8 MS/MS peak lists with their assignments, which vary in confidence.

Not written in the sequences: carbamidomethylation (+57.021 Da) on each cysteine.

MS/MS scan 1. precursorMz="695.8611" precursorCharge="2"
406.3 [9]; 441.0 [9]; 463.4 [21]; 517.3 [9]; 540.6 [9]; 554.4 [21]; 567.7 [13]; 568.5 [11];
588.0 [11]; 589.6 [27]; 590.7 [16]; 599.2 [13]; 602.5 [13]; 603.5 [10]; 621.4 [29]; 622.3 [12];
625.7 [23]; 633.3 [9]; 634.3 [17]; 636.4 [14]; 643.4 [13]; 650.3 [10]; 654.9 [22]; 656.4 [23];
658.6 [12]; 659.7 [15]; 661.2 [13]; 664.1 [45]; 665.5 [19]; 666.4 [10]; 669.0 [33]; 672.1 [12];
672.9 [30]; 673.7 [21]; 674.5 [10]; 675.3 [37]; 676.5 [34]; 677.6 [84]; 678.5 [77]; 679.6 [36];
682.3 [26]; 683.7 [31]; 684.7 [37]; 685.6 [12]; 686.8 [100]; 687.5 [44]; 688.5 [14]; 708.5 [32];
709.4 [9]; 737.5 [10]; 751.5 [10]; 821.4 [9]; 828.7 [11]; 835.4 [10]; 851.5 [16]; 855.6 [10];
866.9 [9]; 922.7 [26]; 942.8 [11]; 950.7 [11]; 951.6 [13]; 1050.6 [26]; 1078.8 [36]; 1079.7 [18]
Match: VAAVQTLSGTGACR (prob. 65%)
Identified fragments:
406.3 [9] (y3); 441.0 [9] (?); 463.4 [21] (y4); 517.3 [9] (?); 540.6 [9] (?); 554.4 [21] (?); 567.7 [13] (?); 568.5 [11] (?);
588.0 [11] (?); 589.6 [27] (?); 590.7 [16] (?); 599.2 [13] (?); 602.5 [13] (?); 603.5 [10] (?); 621.4 [29] (y6); 622.3 [12] (y6 M+1);
625.7 [23] (?); 633.3 [9] (?); 634.3 [17] (?); 636.4 [14] (?); 643.4 [13] (?); 650.3 [10] (?); 654.9 [22] (?); 656.4 [23] (?);
658.6 [12] (?); 659.7 [15] (?); 661.2 [13] (?); 664.1 [45] (?); 665.5 [19] (?); 666.4 [10] (?); 669.0 [33] (?); 672.1 [12] (?);
672.9 [30] (?); 673.7 [21] (?); 674.5 [10] (?); 675.3 [37] (?); 676.5 [34] (?); 677.6 [84] (?); 678.5 [77] (?); 679.6 [36] (?);
682.3 [26] (?); 683.7 [31] (b7); 684.7 [37] (?); 685.6 [12] (?); 686.8 [100] (parent-H2O++); 687.5 [44] (?); 688.5 [14] (?); 708.5 [32] (y7);
709.4 [9] (y7 M+1); 737.5 [10] (?); 751.5 [10] (?); 821.4 [9] (?); 828.7 [11] (?); 835.4 [10] (?); 851.5 [16] (?); 855.6 [10] (?);
866.9 [9] (?); 922.7 [26] (y9); 942.8 [11] (?); 950.7 [11] (?); 951.6 [13] (?); 1050.6 [26] (y10); 1078.8 [36] (?); 1079.7 [18] (?)

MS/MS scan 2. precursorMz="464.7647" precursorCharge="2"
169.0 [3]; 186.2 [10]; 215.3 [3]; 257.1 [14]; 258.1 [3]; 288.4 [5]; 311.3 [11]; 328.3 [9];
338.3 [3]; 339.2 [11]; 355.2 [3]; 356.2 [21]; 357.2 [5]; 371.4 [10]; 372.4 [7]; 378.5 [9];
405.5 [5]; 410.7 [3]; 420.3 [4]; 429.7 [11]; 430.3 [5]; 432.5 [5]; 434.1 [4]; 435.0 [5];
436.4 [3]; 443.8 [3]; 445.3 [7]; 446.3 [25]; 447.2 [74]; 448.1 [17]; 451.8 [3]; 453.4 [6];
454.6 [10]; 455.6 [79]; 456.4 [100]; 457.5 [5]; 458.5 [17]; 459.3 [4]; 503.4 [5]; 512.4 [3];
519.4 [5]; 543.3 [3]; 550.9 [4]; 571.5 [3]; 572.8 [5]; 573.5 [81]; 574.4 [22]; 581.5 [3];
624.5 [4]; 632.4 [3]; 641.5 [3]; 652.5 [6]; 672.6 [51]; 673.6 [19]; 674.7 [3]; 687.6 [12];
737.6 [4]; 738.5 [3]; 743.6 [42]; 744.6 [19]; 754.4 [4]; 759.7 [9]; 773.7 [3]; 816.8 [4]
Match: ANAVDGLLR (prob. 95%)
Theoretical neutral mass: 927.5138 Da
Cleavages seen: 7 of 8
Identified fragments:
169.0 [3] (b2-NH3); 186.2 [10] (b2); 215.3 [3] (?); 257.1 [14] (b3); 258.1 [3] (?); 288.4 [5] (y2); 311.3 [11] (?); 328.3 [9] (?);
338.3 [3] (b4-H2O); 339.2 [11] (b4-NH3); 355.2 [3] (?); 356.2 [21] (b4); 357.2 [5] (b4 M+1); 371.4 [10] (?); 372.4 [7] (?); 378.5 [9] (?);
405.5 [5] (?); 410.7 [3] (?); 420.3 [4] (?); 429.7 [11] (y8++); 430.3 [5] (?); 432.5 [5] (?); 434.1 [4] (?); 435.0 [5] (?);
436.4 [3] (?); 443.8 [3] (?); 445.3 [7] (?); 446.3 [25] (?); 447.2 [74] (?); 448.1 [17] (?); 451.8 [3] (?); 453.4 [6] (b5-H2O);
454.6 [10] (?); 455.6 [79] (parent-H2O++); 456.4 [100] (?); 457.5 [5] (?); 458.5 [17] (y4); 459.3 [4] (y4 M+1); 503.4 [5] (?); 512.4 [3] (?);
519.4 [5] (?); 543.3 [3] (?); 550.9 [4] (?); 571.5 [3] (?); 572.8 [5] (?); 573.5 [81] (y5); 574.4 [22] (y5 M+1); 581.5 [3] (?);
624.5 [4] (?); 632.4 [3] (?); 641.5 [3] (b7); 652.5 [6] (?); 672.6 [51] (y6); 673.6 [19] (y6 M+1); 674.7 [3] (?); 687.6 [12] (?);
737.6 [4] (?); 738.5 [3] (?); 743.6 [42] (y7); 744.6 [19] (y7 M+1); 754.4 [4] (b8); 759.7 [9] (?); 773.7 [3] (?); 816.8 [4] (?)

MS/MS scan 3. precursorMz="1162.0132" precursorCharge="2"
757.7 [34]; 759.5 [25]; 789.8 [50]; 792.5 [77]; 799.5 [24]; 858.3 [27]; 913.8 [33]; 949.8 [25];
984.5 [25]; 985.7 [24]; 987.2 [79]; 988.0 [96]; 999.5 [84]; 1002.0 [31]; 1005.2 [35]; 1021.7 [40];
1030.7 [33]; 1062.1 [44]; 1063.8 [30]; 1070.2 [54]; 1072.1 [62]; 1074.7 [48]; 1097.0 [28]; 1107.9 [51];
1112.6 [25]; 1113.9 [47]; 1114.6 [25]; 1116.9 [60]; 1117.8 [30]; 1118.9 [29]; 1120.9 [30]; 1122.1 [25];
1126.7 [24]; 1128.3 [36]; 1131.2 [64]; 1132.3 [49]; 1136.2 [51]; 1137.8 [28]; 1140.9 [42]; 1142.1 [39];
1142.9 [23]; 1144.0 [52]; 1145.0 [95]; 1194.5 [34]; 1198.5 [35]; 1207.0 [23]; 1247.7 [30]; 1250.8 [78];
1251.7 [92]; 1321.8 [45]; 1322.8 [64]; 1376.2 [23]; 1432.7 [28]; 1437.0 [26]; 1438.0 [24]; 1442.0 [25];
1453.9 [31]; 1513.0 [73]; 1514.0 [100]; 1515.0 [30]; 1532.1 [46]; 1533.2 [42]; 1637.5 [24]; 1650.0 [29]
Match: AILTVNDFQAGGDGGDPSECDGK (prob. 85%)
Theoretical neutral mass: 2322.0070 Da
Cleavages seen: 7 of 22
Identified fragments:
757.7 [34] (?); 759.5 [25] (?); 789.8 [50] (?); 792.5 [77] (y7); 799.5 [24] (?); 858.3 [27] (?); 913.8 [33] (y18++); 949.8 [25] (?);
984.5 [25] (?); 985.7 [24] (?); 987.2 [79] (?); 988.0 [96] (?); 999.5 [84] (?); 1002.0 [31] (?); 1005.2 [35] (?); 1021.7 [40] (y10);
1030.7 [33] (?); 1062.1 [44] (?); 1063.8 [30] (?); 1070.2 [54] (y21++); 1072.1 [62] (?); 1074.7 [48] (?); 1097.0 [28] (?); 1107.9 [51] (?);
1112.6 [25] (?); 1113.9 [47] (?); 1114.6 [25] (?); 1116.9 [60] (?); 1117.8 [30] (?); 1118.9 [29] (?); 1120.9 [30] (?); 1122.1 [25] (?);
1126.7 [24] (y22++); 1128.3 [36] (?); 1131.2 [64] (?); 1132.3 [49] (?); 1136.2 [51] (?); 1137.8 [28] (?); 1140.9 [42] (?); 1142.1 [39] (?);
1142.9 [23] (?); 1144.0 [52] (?); 1145.0 [95] (?); 1194.5 [34] (?); 1198.5 [35] (?); 1207.0 [23] (?); 1247.7 [30] (?); 1250.8 [78] (y13);
1251.7 [92] (?); 1321.8 [45] (y14); 1322.8 [64] (?); 1376.2 [23] (?); 1432.7 [28] (y15-NH3); 1437.0 [26] (?); 1438.0 [24] (?); 1442.0 [25] (?);
1453.9 [31] (?); 1513.0 [73] (?); 1514.0 [100] (?); 1515.0 [30] (?); 1532.1 [46] (b16); 1533.2 [42] (b16 M+1); 1637.5 [24] (?); 1650.0 [29] (?)

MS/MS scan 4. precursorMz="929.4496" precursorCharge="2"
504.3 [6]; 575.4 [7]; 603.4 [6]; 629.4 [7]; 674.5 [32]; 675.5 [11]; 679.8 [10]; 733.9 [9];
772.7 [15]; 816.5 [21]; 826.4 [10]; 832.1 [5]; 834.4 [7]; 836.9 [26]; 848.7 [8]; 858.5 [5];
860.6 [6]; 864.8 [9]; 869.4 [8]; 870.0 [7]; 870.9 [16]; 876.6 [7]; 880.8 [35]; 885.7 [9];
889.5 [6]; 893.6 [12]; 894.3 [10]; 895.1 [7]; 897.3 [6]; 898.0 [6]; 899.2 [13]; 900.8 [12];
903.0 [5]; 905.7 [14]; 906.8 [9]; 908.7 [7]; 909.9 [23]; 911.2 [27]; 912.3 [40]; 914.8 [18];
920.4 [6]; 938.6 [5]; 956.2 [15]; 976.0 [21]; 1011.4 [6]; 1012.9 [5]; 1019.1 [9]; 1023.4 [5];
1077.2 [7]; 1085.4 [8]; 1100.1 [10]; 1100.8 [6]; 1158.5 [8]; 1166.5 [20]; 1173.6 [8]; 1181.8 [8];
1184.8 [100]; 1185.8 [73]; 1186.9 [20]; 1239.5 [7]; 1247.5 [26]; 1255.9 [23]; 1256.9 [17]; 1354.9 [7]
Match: no reliable match

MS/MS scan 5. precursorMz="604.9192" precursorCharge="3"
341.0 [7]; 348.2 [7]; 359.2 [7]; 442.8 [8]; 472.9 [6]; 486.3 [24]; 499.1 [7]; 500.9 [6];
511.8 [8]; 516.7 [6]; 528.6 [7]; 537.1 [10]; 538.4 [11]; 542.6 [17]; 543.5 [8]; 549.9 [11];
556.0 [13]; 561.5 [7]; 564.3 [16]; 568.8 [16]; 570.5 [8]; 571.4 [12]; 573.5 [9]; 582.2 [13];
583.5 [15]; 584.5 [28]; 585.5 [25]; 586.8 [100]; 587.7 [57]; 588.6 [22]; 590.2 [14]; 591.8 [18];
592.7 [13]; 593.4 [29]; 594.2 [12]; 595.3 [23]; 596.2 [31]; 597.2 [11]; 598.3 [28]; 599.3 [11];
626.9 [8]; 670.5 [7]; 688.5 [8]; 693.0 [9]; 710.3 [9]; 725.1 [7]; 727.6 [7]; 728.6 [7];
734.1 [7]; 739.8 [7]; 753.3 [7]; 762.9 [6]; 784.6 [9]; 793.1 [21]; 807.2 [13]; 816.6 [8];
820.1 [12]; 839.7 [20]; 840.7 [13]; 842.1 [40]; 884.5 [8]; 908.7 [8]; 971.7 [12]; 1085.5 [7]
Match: TAIDDDYDDEDADAIR (prob. 45%)
Identified fragments:
341.0 [7] (?); 348.2 [7] (?); 359.2 [7] (y3); 442.8 [8] (?); 472.9 [6] (?); 486.3 [24] (?); 499.1 [7] (?); 500.9 [6] (?);
511.8 [8] (?); 516.7 [6] (?); 528.6 [7] (?); 537.1 [10] (?); 538.4 [11] (?); 542.6 [17] (?); 543.5 [8] (?); 549.9 [11] (?);
556.0 [13] (?); 561.5 [7] (?); 564.3 [16] (?); 568.8 [16] (?); 570.5 [8] (?); 571.4 [12] (?); 573.5 [9] (?); 582.2 [13] (?);
583.5 [15] (?); 584.5 [28] (?); 585.5 [25] (?); 586.8 [100] (?); 587.7 [57] (?); 588.6 [22] (?); 590.2 [14] (?); 591.8 [18] (y10++);
592.7 [13] (?); 593.4 [29] (?); 594.2 [12] (?); 595.3 [23] (?); 596.2 [31] (?); 597.2 [11] (?); 598.3 [28] (?); 599.3 [11] (?);
626.9 [8] (?); 670.5 [7] (b12++); 688.5 [8] (?); 693.0 [9] (?); 710.3 [9] (?); 725.1 [7] (?); 727.6 [7] (?); 728.6 [7] (?);
734.1 [7] (?); 739.8 [7] (?); 753.3 [7] (?); 762.9 [6] (?); 784.6 [9] (?); 793.1 [21] (?); 807.2 [13] (?); 816.6 [8] (?);
820.1 [12] (b15++); 839.7 [20] (?); 840.7 [13] (?); 842.1 [40] (?); 884.5 [8] (?); 908.7 [8] (?); 971.7 [12] (?); 1085.5 [7] (?)

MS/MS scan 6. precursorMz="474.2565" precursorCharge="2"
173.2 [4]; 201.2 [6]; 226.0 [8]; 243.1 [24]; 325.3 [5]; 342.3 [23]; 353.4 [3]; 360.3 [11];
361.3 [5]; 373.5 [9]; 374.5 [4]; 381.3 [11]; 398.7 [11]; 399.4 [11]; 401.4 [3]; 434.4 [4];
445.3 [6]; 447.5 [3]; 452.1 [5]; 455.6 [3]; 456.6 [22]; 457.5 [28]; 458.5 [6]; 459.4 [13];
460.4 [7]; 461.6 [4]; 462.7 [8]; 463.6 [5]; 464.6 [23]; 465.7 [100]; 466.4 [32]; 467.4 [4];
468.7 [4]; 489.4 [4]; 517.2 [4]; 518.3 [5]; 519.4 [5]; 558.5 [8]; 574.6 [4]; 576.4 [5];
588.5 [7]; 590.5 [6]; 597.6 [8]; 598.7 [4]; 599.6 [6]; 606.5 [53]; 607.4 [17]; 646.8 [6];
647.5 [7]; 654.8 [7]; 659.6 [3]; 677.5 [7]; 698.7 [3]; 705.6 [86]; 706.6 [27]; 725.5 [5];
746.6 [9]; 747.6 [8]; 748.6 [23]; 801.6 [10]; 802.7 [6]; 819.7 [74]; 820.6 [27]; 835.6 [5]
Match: NQVFVANR (prob. 70%)
Identified fragments:
173.2 [4] (?); 201.2 [6] (?); 226.0 [8] (?); 243.1 [24] (b2); 325.3 [5] (b3-NH3); 342.3 [23] (b3); 353.4 [3] (?); 360.3 [11] (y3);
361.3 [5] (?); 373.5 [9] (?); 374.5 [4] (?); 381.3 [11] (?); 398.7 [11] (?); 399.4 [11] (?); 401.4 [3] (?); 434.4 [4] (?);
445.3 [6] (?); 447.5 [3] (?); 452.1 [5] (?); 455.6 [3] (?); 456.6 [22] (?); 457.5 [28] (?); 458.5 [6] (?); 459.4 [13] (y4);
460.4 [7] (?); 461.6 [4] (?); 462.7 [8] (?); 463.6 [5] (?); 464.6 [23] (?); 465.7 [100] (parent-H2O++); 466.4 [32] (?); 467.4 [4] (?);
468.7 [4] (?); 489.4 [4] (b4); 517.2 [4] (?); 518.3 [5] (?); 519.4 [5] (?); 558.5 [8] (?); 574.6 [4] (?); 576.4 [5] (?);
588.5 [7] (?); 590.5 [6] (?); 597.6 [8] (?); 598.7 [4] (?); 599.6 [6] (?); 606.5 [53] (y5); 607.4 [17] (y5 M+1); 646.8 [6] (?);
647.5 [7] (?); 654.8 [7] (?); 659.6 [3] (b6); 677.5 [7] (?); 698.7 [3] (?); 705.6 [86] (y6); 706.6 [27] (y6 M+1); 725.5 [5] (?);
746.6 [9] (?); 747.6 [8] (?); 748.6 [23] (?); 801.6 [10] (?); 802.7 [6] (?); 819.7 [74] (?); 820.6 [27] (?); 835.6 [5] (?)

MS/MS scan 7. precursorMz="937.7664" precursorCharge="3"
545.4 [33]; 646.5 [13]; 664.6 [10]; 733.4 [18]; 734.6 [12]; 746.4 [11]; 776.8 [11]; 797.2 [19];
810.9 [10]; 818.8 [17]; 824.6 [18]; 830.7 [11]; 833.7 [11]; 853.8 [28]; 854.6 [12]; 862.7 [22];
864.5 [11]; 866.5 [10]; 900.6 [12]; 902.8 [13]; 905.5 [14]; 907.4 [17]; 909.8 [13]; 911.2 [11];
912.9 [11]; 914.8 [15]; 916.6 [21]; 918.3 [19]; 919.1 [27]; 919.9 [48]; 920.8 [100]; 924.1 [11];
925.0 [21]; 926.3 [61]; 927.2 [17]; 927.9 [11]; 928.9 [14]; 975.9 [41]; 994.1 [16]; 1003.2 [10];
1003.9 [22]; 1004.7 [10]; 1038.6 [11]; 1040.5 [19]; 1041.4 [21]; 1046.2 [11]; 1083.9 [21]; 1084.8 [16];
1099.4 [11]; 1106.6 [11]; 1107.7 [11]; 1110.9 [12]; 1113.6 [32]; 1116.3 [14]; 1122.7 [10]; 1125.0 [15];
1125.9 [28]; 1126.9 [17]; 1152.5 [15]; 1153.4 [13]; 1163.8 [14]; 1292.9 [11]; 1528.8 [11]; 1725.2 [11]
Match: none found

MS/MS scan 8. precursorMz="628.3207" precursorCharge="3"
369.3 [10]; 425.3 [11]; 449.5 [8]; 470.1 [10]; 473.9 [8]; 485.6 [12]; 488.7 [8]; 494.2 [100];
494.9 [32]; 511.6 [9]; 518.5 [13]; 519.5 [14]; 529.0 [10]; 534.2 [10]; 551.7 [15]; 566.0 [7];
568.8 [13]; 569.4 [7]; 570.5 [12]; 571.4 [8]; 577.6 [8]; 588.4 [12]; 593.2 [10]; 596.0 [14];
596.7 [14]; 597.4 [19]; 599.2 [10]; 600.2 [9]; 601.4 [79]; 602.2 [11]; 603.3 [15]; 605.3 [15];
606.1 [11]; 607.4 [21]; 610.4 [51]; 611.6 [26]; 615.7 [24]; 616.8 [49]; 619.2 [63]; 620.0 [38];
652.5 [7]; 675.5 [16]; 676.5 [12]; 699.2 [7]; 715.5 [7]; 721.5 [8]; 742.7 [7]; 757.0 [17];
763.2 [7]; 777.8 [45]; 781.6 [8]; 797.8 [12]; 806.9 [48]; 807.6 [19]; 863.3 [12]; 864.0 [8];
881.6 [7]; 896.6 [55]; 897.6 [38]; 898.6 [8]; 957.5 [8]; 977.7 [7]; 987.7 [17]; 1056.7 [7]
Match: GTIVFLHGAPSQSYSYR (prob. 60%)
Identified fragments:
369.3 [10] (?); 425.3 [11] (y3); 449.5 [8] (?); 470.1 [10] (?); 473.9 [8] (?); 485.6 [12] (?); 488.7 [8] (b10-H2O++); 494.2 [100] (y8++);
494.9 [32] (?); 511.6 [9] (?); 518.5 [13] (b5); 519.5 [14] (?); 529.0 [10] (?); 534.2 [10] (?); 551.7 [15] (?); 566.0 [7] (?);
568.8 [13] (?); 569.4 [7] (?); 570.5 [12] (?); 571.4 [8] (?); 577.6 [8] (?); 588.4 [12] (y4); 593.2 [10] (?); 596.0 [14] (?);
596.7 [14] (?); 597.4 [19] (?); 599.2 [10] (?); 600.2 [9] (?); 601.4 [79] (?); 602.2 [11] (?); 603.3 [15] (?); 605.3 [15] (b12++);
606.1 [11] (?); 607.4 [21] (?); 610.4 [51] (?); 611.6 [26] (?); 615.7 [24] (?); 616.8 [49] (?); 619.2 [63] (?); 620.0 [38] (?);
652.5 [7] (?); 675.5 [16] (y5); 676.5 [12] (?); 699.2 [7] (?); 715.5 [7] (?); 721.5 [8] (?); 742.7 [7] (?); 757.0 [17] (y13++);
763.2 [7] (?); 777.8 [45] (?); 781.6 [8] (?); 797.8 [12] (?); 806.9 [48] (y14++); 807.6 [19] (?); 863.3 [12] (y15++); 864.0 [8] (?);
881.6 [7] (?); 896.6 [55] (b9); 897.6 [38] (b9 M+1); 898.6 [8] (?); 957.5 [8] (?); 977.7 [7] (?); 987.7 [17] (y8); 1056.7 [7] (?)

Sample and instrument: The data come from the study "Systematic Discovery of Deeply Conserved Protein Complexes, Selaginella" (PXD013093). The sample analysed here came from Selaginella moellendorffii. Protein cleavage by trypsin. The spectra were recorded on Orbitrap Fusion Lumos. The fragment scans are low resolution (about ±0.5 m/z).